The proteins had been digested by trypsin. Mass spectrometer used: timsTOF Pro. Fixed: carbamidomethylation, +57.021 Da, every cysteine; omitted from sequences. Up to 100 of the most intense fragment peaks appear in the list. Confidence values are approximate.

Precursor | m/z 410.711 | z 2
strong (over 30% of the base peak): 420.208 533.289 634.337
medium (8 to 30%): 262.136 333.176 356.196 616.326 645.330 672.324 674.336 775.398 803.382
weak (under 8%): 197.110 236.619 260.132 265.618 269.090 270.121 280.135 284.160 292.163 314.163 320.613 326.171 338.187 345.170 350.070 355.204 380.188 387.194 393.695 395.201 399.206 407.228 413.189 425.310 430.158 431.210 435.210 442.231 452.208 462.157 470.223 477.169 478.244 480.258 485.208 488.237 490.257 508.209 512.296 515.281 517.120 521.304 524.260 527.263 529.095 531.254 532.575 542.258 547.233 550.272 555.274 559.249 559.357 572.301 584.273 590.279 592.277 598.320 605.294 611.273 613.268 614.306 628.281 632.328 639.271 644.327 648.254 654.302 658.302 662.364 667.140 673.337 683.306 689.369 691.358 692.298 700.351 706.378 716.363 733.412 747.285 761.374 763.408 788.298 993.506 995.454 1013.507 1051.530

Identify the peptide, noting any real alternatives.
WTLSADK [99%]

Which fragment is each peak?
262.136 [y2], 270.121 [b2-H2O], 333.176 [y3], 420.208 [y4], 515.281 [y5-H2O], 533.289 [y5], 616.326 [y6-H2O], 634.337 [y6]

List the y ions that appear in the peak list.
y2, y3, y4, y5 and y6.

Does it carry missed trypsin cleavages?
The peptide contains none.

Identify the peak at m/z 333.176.
The signal at m/z 333.176 is annotated y3: the last 3 residues (ADK), charge 1+.